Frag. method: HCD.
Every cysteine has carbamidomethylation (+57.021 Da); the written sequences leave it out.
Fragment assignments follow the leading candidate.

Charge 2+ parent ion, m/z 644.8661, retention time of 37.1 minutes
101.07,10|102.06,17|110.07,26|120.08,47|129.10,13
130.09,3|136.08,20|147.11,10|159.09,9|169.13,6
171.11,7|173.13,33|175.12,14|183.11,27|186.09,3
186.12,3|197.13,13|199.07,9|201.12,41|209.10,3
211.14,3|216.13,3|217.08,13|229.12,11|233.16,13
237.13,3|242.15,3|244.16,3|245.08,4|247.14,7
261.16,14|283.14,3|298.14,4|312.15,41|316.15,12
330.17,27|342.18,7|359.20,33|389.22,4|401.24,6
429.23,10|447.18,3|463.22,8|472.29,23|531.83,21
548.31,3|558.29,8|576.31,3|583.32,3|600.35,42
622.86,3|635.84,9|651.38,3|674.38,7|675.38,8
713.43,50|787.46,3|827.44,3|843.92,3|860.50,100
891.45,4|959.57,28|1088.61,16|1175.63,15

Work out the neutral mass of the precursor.
With 1.00728 as the proton mass, (m/z − 1.00728) × 2 = 1287.718 Da.

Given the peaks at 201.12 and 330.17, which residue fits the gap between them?
A difference of 129.05 is observed; it matches glutamate (E), residue mass 129.04.

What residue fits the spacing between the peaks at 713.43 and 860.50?
That is a gap of 147.07, so it matches phenylalanine (F) (residue mass 147.07).

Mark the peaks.
101.07 imm(Q), 102.06 imm(E), 120.08 imm(F), 173.13 a2, 175.12 y1, 183.11 b2-H2O, 199.07 internal SE-H2O, 201.12 b2, 211.14 internal LP, 217.08 internal SE, 229.12 internal EV, 233.16 internal FI-CO, 242.15 internal IQ, 247.14 internal VF, 261.16 internal FI, 298.14 internal SEV-H2O, 312.15 b3-H2O, 316.15 internal SEV, 330.17 b3, 342.18 y3-NH3, 359.20 y3, 389.22 internal FIQ, 401.24 a4, 429.23 b4, 463.22 internal SEVF, 472.29 y4, 558.29 b5-H2O, 583.32 y5-NH3, 600.35 y5, 713.43 y6, 860.50 y7, 959.57 y8, 1088.61 y9, 1175.63 y10

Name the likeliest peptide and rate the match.
LSEVFIQLPSR (confidence 0.99)

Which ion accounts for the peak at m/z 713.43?
m/z 713.43 is labelled y6, which refers to the last 6 residues (IQLPSR), charge 1+.

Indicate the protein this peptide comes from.
SWI/SNF-related matrix-associated actin-dependent regulator of chromatin subfamily A member 2 (SMARCA2, P51531), residues 1423 to 1433 (other genes whose proteins hold it: 1).

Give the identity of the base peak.
You are looking at y7 at m/z 860.50, which corresponds to the last 7 residues (FIQLPSR), charge 1+.

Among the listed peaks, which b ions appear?
b2, b3 and b4.